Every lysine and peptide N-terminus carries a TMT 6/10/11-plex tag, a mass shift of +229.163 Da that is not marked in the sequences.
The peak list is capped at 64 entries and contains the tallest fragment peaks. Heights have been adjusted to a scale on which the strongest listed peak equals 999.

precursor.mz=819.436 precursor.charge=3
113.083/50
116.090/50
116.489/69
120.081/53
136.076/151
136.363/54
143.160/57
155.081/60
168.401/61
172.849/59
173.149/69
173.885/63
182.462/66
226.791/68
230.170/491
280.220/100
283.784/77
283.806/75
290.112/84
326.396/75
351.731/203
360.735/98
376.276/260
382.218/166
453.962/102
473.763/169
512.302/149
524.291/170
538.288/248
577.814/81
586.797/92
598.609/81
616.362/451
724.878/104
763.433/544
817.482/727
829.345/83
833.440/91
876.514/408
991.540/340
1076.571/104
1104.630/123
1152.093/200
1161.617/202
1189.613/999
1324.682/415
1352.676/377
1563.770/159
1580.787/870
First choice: KDDEENYLDLFSH[Oxidation]K (likely, 75%)
Neutral mass: 2455.286 Da
Ion assignments:
ion	m/z
imm F	120.08
imm Y	136.08
cleaved tag	230.17
b2^2	351.73
y1	376.28
y4^2	382.22
b4^2	473.76
y2-17	512.30
b5^2	538.29
b6-17^2	586.80
y3	616.36
y4	763.43
b3	817.48
y5	876.51
y6	991.54
y7	1104.63
a6	1161.62
b6	1189.61
a7	1324.68
b7	1352.68
b9-17	1563.77
b9	1580.79

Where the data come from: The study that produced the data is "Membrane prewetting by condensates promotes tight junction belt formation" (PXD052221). Organism of origin: Canis lupus familiaris. Time-resolved APEX2 proximity proteomics of ZO-1 in MDCK-II cells after a calcium switch, to follow how tight junction composition changes during belt assembly. Samples are compared with the calcium-depleted state (time zero) using TMT10plex labelling. Experimental condition: strain: MDCK-II. Digestion: trypsin. The data come from Orbitrap Fusion Lumos.